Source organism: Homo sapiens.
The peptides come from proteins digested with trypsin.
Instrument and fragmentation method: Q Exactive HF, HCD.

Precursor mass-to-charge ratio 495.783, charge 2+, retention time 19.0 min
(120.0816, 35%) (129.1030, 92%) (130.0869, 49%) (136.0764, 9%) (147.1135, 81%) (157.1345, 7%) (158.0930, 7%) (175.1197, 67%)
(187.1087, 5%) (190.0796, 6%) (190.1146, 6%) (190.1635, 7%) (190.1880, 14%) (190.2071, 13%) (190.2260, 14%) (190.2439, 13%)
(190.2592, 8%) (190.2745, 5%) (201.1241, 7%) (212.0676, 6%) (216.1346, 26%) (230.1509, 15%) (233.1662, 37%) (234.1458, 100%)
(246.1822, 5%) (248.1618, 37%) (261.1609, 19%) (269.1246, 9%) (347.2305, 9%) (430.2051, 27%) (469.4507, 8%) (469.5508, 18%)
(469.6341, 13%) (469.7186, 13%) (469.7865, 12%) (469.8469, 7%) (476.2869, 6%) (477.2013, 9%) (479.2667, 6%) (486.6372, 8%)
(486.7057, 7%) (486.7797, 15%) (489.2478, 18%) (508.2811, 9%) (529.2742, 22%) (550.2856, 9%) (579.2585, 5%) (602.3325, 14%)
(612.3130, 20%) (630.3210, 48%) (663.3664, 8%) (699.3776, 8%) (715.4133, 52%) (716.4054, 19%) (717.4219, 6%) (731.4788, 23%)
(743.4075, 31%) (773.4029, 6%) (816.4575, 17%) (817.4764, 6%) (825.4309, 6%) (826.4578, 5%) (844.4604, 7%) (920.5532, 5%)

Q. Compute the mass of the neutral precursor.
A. 989.551 Da. Working: subtract the proton mass 1.00728 from the m/z, then multiply by 2.

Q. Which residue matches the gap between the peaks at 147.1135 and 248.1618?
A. The observed gap, 101.0483, agrees with the residue mass of threonine (T), 101.0477.

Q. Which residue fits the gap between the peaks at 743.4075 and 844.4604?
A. Observed difference: 101.0529. Matching residue: threonine (T). Residue mass: 101.0477.

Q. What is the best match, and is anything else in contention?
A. RSGEVTLTK (0.99)

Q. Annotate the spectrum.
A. 147.1135: y_1; 248.1618: y_2; 430.2051: b_4; 529.2742: b_5; 630.3210: b_6; 743.4075: b_7; 844.4604: b_8; 129.1030: y_1-18; 130.0869: y_1-17; 230.1509: y_2-18; 816.4575: y_8-18; 612.3130: b_6-18; 602.3325: a_6; 715.4133: a_7; 486.7797: prec-18^2